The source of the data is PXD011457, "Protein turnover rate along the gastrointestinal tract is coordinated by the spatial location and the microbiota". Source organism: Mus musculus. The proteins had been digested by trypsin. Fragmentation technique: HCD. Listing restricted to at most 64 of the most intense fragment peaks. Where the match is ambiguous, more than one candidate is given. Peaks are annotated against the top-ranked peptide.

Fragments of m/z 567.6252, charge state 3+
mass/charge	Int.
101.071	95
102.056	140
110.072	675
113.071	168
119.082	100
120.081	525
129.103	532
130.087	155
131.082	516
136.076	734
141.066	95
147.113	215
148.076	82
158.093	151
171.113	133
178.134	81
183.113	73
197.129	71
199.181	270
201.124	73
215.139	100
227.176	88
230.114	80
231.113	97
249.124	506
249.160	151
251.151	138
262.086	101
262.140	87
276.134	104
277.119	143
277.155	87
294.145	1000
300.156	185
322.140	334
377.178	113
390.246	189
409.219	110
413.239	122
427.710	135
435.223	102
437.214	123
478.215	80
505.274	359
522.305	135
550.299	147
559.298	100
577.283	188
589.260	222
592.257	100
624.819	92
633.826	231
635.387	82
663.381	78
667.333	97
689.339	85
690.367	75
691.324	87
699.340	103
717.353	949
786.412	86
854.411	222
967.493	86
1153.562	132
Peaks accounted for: {"y1": 147.113, "y3": 390.246, "y4": 505.274, "y6": 717.353, "y7": 854.411, "y7^2+": 427.710, "y8": 967.493, "y10": 1153.562, "y10^2+": 577.283, "y11^2+": 633.826, "y12^2+": 690.367, "b2": 322.140, "b3": 435.223, "y1-H2O": 129.103, "y1-NH3": 130.087, "y6-H2O": 699.340, "y11-H2O^2+": 624.819, "a1": 131.082, "a2": 294.145, "int IG": 171.113, "int II-CO": 199.181, "int II": 227.176, "int YI-CO": 249.160, "int LH": 251.151, "int YI": 277.155, "int IGE": 300.156, "int IIGE": 413.239, "int GELH": 437.214, "Imm-E": 102.056, "Imm-H": 110.072, "Imm-Y": 136.076}
Suggested sequence: [Carbamidomethyl]-TYIIGELHPDDRSK, 55%